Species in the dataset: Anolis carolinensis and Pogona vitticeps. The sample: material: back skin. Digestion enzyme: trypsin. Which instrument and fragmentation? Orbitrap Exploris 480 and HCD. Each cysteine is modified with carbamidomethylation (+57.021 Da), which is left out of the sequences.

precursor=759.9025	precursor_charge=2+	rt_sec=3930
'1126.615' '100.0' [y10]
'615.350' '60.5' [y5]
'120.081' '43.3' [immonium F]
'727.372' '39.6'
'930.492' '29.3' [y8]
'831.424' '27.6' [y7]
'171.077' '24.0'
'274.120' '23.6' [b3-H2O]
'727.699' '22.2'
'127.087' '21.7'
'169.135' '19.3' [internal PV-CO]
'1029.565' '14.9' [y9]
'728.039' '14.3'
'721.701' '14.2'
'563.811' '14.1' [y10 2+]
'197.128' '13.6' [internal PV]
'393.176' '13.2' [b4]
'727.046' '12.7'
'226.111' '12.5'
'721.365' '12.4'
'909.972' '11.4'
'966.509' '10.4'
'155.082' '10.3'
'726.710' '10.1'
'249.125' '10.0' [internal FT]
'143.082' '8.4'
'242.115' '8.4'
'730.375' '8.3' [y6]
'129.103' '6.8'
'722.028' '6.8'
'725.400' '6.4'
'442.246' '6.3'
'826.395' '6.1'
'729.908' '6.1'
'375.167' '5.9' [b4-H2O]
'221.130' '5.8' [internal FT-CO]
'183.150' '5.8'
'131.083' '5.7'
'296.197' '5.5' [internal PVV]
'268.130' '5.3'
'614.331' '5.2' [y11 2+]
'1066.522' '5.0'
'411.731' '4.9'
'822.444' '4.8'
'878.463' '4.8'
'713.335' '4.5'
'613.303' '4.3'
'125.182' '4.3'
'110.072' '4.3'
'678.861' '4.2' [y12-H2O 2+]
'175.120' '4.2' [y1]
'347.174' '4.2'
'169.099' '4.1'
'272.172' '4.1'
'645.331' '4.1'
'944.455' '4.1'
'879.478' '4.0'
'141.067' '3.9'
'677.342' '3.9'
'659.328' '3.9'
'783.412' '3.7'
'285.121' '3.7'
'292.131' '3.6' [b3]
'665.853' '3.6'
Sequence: GSFTPVVTDPITER
Assignment confidence: 90%
Could also be: -
Calculated monoisotopic mass: 1517.7726 Da
Share of listed intensity explained: 53%
Source protein: Nebulin isoform X1 (NEB, A0ABM5F1Q5)
Taxon: Pogona vitticeps
Order taken from the database: G1-F3, P10-E13